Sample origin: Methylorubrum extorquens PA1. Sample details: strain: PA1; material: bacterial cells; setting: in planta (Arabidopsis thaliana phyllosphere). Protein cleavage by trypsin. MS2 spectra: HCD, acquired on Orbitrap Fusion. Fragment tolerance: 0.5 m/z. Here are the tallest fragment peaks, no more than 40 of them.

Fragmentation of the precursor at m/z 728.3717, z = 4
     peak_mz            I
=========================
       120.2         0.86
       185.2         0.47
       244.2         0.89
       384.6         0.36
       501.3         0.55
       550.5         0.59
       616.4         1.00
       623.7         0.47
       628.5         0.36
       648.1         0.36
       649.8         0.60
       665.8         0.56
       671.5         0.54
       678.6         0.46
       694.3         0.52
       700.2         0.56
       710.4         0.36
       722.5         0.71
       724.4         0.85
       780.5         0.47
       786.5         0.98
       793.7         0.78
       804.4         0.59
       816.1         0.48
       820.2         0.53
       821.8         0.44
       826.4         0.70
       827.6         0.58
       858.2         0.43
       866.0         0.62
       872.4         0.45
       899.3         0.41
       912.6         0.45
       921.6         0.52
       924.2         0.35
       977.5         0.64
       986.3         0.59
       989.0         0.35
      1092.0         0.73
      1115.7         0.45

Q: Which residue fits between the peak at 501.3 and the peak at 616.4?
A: A residue mass of 115.0, that of aspartate (D), matches the observed gap of 115.1.

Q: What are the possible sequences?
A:
- ALLHASEAFEEANKHFSELGIDVGTPK	99%

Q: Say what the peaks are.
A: y6+ = 616.4; y8+ = 786.5; y2+ = 244.2; F immonium = 120.2; b20++ = 1092.0; y23+++ = 826.4; y18++ = 986.3; b22+++ = 804.4; y5+ = 501.3; y17++ = 921.6; b2+ = 185.2; y11+ = 1115.7; y15++ = 821.8

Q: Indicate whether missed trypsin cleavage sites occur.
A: The count is 1, after K14.

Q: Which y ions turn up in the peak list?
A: y2, y5, y6, y8, y11, y15, y17, y18 and y23.

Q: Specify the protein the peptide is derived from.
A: Dihydrolipoyl dehydrogenase (KEC54_09445, A0AAX3WJM0), residues 51 to 77; number of other genes with the same peptide: 3.

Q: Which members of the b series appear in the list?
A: b2, b20 and b22.